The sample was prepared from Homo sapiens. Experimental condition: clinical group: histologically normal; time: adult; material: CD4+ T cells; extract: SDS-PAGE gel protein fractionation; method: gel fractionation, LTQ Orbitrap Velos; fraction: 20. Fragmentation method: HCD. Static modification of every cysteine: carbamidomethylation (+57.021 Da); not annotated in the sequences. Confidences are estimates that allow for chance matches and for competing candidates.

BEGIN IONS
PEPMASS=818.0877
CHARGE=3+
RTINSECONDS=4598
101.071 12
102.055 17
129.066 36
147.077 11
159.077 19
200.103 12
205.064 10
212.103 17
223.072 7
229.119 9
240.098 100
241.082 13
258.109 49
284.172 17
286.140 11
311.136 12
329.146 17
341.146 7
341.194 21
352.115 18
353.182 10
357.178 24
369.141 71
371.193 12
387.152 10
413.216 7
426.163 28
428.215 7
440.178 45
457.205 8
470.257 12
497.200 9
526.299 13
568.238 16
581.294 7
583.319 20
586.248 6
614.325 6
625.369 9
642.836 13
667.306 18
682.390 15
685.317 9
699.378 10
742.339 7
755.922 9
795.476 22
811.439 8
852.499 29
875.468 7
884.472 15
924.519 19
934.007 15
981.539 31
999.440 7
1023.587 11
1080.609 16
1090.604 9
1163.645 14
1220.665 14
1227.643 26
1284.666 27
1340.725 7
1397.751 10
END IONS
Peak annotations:
- 341.194: y3+ +HKG
- 583.319: y5+ +LE
- 682.390: y6+ +V
- 795.476: y7+ +L
- 852.499: y8+ +G
- 981.539: y9+ +E
- 1080.609: y10+ +V
- 1227.643: y11+ +M[+15.9949]
- 614.325: y11++
- 1284.666: y12+ +G
- 642.836: y12++
- 1397.751: y13+ +L
- 699.378: y13++
- 755.922: y14++ +L
- 884.472: y16++ +EQ
- 934.007: y17++ +V
- 258.109: b2+ +EQ
- 387.152: b3+ +E
- 586.248: b5+ +AQ
- 685.317: b6+ +V
- 1163.645: y11-CH4SO+
- 1220.665: y12-CH4SO+
- 811.439: y15-NH3++
- 875.468: y16-H2O++
- 240.098: b2-H2O+
- 241.082: b2-NH3+
- 369.141: b3-H2O+
- 440.178: b4-H2O+
- 568.238: b5-H2O+
- 667.306: b6-H2O+
- 102.055: a1+
- 200.103: AQ internal
- 205.064: GM[+15.9949] internal
- 229.119: VE internal
- 286.140: VEG internal
- 311.136: QEA-H2O internal
- 329.146: QEA internal
- 353.182: EQL-H2O internal
- 357.178: QVE internal
- 371.193: EQL internal
- 428.215: EAQV internal
- 457.205: QEAQ internal
- 101.071: immonium Q
Putative peptide: EQEAQVEQLLGM[+15.9949]VEGLVLEHKG
Match probability: 99%
Modifications: oxidation on M12; Elemental formula: C105H174N28O37S; Calculated mass: 2451.2315 Da; Intensity explained: 75%; Cleavages seen: 15 of 21; Protein: GTPase IMAP family member 1 (GIMAP1, Q8WWP7); Protein's organism: Homo sapiens; Precursor neutral mass: 2451.241 Da